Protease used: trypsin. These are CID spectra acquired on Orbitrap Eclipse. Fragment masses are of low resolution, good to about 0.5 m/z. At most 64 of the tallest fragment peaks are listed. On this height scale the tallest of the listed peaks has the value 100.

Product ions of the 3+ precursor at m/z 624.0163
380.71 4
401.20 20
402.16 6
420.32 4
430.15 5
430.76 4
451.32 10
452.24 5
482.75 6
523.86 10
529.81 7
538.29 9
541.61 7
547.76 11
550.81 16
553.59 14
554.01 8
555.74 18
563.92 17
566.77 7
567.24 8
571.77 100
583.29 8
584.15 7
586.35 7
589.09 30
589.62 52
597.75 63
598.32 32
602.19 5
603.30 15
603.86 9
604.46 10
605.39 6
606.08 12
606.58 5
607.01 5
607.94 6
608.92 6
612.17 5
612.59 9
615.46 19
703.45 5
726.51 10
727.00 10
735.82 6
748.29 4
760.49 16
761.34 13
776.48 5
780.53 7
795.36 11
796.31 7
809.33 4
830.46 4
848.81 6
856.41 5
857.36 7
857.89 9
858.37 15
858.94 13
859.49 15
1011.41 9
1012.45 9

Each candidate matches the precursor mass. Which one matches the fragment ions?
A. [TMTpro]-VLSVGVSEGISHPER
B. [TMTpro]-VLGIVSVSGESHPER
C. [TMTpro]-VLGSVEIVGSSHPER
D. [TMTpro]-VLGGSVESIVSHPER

A fits best.

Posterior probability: 99%
What each peak is: y3 +PER at 401.20 | y4 +H at 538.29 | y7 +GIS at 795.36 | y9 +SE at 1011.41 | y10 2+ +V at 555.74 | b4 at 703.45 | b5 +G at 760.49 | b6 +V at 859.49 | b9 2+ +SEG at 566.77 | b3-H2O at 586.35 | b12-H2O 2+ at 726.51 | y3 iso1 at 402.16 | y7 iso1 at 796.31